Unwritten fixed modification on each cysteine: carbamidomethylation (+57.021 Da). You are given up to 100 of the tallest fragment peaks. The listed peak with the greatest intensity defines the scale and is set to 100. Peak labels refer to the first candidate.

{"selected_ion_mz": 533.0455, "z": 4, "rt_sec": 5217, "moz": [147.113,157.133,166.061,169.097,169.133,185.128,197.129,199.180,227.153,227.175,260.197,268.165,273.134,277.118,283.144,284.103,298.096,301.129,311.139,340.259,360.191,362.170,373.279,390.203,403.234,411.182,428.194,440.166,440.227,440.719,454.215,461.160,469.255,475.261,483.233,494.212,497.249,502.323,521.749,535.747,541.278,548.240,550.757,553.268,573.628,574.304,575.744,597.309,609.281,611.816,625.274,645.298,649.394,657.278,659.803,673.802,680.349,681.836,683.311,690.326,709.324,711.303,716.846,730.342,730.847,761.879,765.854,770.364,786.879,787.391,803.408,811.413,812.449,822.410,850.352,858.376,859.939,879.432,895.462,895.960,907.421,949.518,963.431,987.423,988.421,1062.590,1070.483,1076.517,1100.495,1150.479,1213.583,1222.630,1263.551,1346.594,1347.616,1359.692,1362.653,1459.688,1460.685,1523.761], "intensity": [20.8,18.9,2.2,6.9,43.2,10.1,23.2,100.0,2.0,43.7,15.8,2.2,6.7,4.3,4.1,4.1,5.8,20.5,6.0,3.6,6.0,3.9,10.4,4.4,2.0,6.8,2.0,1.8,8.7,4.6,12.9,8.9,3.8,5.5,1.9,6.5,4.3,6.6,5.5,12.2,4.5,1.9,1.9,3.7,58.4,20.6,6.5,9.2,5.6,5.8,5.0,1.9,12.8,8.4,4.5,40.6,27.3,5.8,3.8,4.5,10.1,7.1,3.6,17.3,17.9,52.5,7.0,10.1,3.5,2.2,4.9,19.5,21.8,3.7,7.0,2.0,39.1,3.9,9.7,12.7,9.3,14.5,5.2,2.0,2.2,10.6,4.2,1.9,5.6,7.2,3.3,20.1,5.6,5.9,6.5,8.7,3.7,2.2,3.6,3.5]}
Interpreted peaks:
m/z 147.113: y1 +K
m/z 260.197: y2 +L
m/z 373.279: y3 +L
m/z 502.323: y4 +E
m/z 649.394: y5 +F
m/z 812.449: y6 +Y
m/z 949.518: y7 +H
m/z 475.261: y7²⁺
m/z 1062.590: y8 +L
m/z 1222.630: y9 +C
m/z 611.816: y9²⁺
m/z 1359.692: y10 +H
m/z 680.349: y10²⁺
m/z 761.879: y11²⁺ +Y
m/z 811.413: y12²⁺ +V
m/z 541.278: y12³⁺
m/z 859.939: y13²⁺ +P
m/z 573.628: y13³⁺
m/z 895.462: y14²⁺ +A
m/z 597.309: y14³⁺
m/z 227.175: b2 +LL
m/z 340.259: b3 +L
m/z 199.180: a2
m/z 157.133: int(LA-CO)
m/z 169.097: int(AP)
m/z 169.133: int(PV-CO)
m/z 185.128: int(LA)
m/z 197.129: int(PV)
m/z 268.165: int(APV)
m/z 273.134: int(YH-CO)
m/z 277.118: int(FE)
m/z 283.144: int(YF-CO)
m/z 298.096: int(HC)
m/z 301.129: int(YH)
m/z 311.139: int(YF)
m/z 360.191: int(PVY)
m/z 390.203: int(FEL)
m/z 411.182: int(HCL)
m/z 461.160: int(YHC)
m/z 497.249: int(PVYH)
m/z 548.240: int(HCLH)
m/z 553.268: int(YFEL)
m/z 657.278: int(PVYHC)
m/z 770.364: int(PVYHCL)
m/z 895.960: y14²⁺ 13C
Proposed peptide: LLLAPVYHCLHYFELLK, almost certain, 99%
Elemental formula: C104H157N23O23S; Monoisotopic mass: 2128.1543 Da; Precursor mass error: -0.7 ppm; Intensity explained: 69%; Source protein: Son of sevenless homolog 1 (SOS1, Q07889); Protein's organism: Homo sapiens; Residues the ladder does not order: none

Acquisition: Sample organism: Homo sapiens. Enzyme used for proteolysis: trypsin. Ion dissociation was performed by HCD.